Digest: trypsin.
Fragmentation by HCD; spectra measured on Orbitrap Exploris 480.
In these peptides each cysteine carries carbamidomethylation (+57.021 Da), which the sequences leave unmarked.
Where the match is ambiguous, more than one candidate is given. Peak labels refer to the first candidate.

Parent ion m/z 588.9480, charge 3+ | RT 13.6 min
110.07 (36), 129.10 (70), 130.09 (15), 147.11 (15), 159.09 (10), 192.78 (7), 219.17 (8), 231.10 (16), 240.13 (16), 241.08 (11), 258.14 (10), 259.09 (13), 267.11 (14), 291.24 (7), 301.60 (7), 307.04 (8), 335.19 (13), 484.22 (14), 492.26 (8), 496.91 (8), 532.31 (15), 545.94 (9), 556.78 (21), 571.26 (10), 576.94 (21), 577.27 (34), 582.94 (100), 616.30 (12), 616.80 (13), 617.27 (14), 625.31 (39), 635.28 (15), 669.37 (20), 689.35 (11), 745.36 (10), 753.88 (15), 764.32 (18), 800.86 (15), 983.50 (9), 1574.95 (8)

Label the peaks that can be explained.
imm(H) at 110.07 | y1-H2O at 129.10 | y1-NH3 at 130.09 | y1 at 147.11 | imm(W) at 159.09 | a2 at 231.10 | b2-H2O at 241.08 | y2-H2O at 258.14 | b2 at 259.09 | int HE at 267.11 | y5++ at 335.19 | y7++ at 492.26 | y4 at 532.31 | y12+++ at 545.94 | y8++ at 556.78 | p-H2O+++ at 582.94 | y9-H2O++ at 616.30 | y9-NH3++ at 616.80 | b9++ at 617.27 | y9++ at 625.31 | b5-H2O at 635.28 | y5 at 669.37 | y10++ at 689.35 | b11++ at 745.36 | y11++ at 753.88 | b6-H2O at 764.32 | b12-H2O++ at 800.86 | y7 at 983.50

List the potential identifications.
EEEKHEWQHKQEK
How sure: 99%